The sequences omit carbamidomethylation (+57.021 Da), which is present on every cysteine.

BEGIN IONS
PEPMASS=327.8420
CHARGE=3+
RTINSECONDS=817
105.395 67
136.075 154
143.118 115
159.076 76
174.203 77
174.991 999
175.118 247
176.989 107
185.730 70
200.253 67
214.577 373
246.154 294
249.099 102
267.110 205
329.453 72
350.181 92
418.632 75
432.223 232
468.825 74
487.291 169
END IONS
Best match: EHIAVGEAR
Match probability: 0.99
Intensity explained: 29%; Backbone bonds with an ion: 4 of 8; Source protein: Small ribosomal subunit protein uS2 (rpsB, P9WH39); Protein positions: 169-177; Measured neutral mass: 980.504 Da; Residues the ladder does not order: E1-H2, I3-V5, G6-E7
Explained peaks: 246.154 is y2+, 175.118 is y1+, 432.223 is y4+, 267.110 is b2+, 249.099 is b2-H2O+

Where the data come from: Source species: Mycobacterium tuberculosis. Proteogenomic and multi-omics characterisation of Mycobacterium tuberculosis strain RUS_B0, a representative of the Beijing B0/W148 cluster, compared with reference strain H37Rv. Label-free proteomics of cultured cells was combined with genome and RNA-seq data to find expression differences, correct gene start sites and identify new genes; the H37Rv proteome came from a separate dataset. Digested with trypsin. The mass spectrometer was Q Exactive.